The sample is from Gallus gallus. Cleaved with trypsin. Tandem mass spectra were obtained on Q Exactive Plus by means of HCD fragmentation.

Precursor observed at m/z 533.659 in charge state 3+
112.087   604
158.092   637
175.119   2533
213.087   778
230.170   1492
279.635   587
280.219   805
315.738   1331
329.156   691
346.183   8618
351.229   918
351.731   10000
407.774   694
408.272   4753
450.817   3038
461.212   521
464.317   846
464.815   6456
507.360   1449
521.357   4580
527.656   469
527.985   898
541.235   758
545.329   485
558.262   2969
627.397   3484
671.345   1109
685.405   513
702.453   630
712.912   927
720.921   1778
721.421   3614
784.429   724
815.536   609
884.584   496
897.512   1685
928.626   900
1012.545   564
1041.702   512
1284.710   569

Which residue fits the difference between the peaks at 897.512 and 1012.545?
The gap amounts to 115.033; the matching residue is aspartate (D) at residue mass 115.027.

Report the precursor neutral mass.
Taking the proton mass 1.00728 off the m/z and then multiplying by 3 gives 1597.955 Da.

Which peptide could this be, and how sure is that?
(tmt)-K(tmt)DLLLPDGNR, very high, 99%

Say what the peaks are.
y1 175.12, y3 346.18, y4 461.21, y5 558.26, y5^2 279.64, y6 671.35, y7 784.43, y8 897.51, y9 1012.55, b2 702.45, b2^2 351.73, b3 815.54, b3^2 408.27, b4 928.63, b4^2 464.82, b5 1041.70, b5^2 521.36, b7^2 627.40, y1-NH3 158.09, y3-NH3 329.16, y5-NH3 541.24, precursor-H2O^3 527.66, precursor-NH3^3 527.99, int. PD 213.09, immonium R-NH3 112.09, whole tag 230.17

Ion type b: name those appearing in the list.
b2, b3, b4, b5 and b7.

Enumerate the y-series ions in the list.
y1, y3, y4, y5, y6, y7, y8 and y9.

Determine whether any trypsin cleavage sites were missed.
1, namely after K1.